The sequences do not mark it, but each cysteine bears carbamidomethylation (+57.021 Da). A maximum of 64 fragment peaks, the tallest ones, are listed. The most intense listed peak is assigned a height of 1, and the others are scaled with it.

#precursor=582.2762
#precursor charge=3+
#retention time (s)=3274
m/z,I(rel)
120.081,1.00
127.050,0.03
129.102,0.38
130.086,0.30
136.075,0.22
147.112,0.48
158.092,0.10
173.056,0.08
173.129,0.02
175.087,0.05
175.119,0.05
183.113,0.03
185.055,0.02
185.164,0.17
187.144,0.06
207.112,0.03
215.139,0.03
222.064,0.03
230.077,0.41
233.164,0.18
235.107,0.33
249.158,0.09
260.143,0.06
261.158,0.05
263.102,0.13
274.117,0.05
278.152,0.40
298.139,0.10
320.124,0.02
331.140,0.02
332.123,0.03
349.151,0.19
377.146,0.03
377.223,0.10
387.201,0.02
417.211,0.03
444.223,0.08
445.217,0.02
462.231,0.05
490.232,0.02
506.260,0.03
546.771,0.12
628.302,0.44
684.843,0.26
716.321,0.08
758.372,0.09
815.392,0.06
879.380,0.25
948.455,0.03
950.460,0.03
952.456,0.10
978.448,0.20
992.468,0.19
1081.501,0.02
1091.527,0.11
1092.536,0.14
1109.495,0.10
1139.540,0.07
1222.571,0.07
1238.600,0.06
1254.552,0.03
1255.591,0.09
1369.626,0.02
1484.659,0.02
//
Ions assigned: 147.112 -> y1, 278.152 -> y2, 377.223 -> y3, 506.260 -> y4, 1092.536 -> y9, 546.771 -> y9++, 1255.591 -> y10, 628.302 -> y10++, 684.843 -> y11++, 758.372 -> y12++, 230.077 -> b3, 377.146 -> b4, 490.232 -> b5, 129.102 -> y1-H2O, 130.086 -> y1-NH3, 260.143 -> y2-H2O, 349.151 -> a4, 462.231 -> a5, 173.056 -> int. GD, 233.164 -> int. FL-CO, 235.107 -> int. DF-CO, 261.158 -> int. FL, 263.102 -> int. DF, 320.124 -> int. GDF, 120.081 -> imm. F, 136.075 -> imm. Y
Likeliest peptide: GGDFLYSDREVEVMK, 0.99
PTMs: none | Protein: Copper homeostasis protein cutC homolog (Cutc, Q9D8X1) | Position in protein: 85-99 | Precursor neutral mass: 1743.807 Da | Order taken from the database: G1-D3, S7-V11

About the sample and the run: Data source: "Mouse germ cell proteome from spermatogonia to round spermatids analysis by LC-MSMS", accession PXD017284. Source organism: Mus musculus. Peptides were generated by digestion with trypsin. Which instrument and fragmentation? Q Exactive HF and HCD.